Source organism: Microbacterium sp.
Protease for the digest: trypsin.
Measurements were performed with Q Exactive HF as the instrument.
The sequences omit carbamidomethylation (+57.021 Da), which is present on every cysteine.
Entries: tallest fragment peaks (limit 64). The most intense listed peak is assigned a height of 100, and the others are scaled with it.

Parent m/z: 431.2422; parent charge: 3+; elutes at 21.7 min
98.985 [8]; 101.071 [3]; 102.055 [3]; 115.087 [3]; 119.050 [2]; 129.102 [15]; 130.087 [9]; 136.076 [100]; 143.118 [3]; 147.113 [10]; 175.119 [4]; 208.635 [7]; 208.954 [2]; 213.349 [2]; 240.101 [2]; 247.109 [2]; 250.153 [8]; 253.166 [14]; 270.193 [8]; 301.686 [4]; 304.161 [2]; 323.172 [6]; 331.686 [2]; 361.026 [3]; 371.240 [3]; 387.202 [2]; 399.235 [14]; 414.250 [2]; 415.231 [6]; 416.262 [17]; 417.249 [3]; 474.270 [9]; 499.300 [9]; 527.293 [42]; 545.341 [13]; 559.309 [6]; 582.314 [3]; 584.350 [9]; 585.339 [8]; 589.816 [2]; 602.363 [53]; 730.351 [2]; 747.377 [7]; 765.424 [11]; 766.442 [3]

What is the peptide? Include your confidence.
LREQYGIREK - 99%

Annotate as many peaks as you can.
101.071,immonium Q
102.055,immonium E
129.102,y1-H2O
130.087,y1-NH3
136.076,immonium Y
147.113,y1
253.166,b2-NH3
270.193,b2
301.686,y5²⁺
371.240,a3
399.235,b3
414.250,y3-H2O
415.231,y3-NH3
499.300,a4
527.293,b4
545.341,y4
584.350,y5-H2O
585.339,y5-NH3
589.816,y9²⁺
602.363,y5
730.351,b6-NH3
747.377,b6
765.424,y6

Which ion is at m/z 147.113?
That's y1 at m/z 147.113, in other words the last residue (K), charge 1+.

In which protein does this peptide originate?
Small ribosomal subunit protein uS4 (rpsD, A0A147ESQ4, Microbacterium testaceum), residues 60 to 69; it is shared, with other genes numbering 1.

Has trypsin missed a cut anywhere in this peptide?
Uncut after R2 and R8; total 2.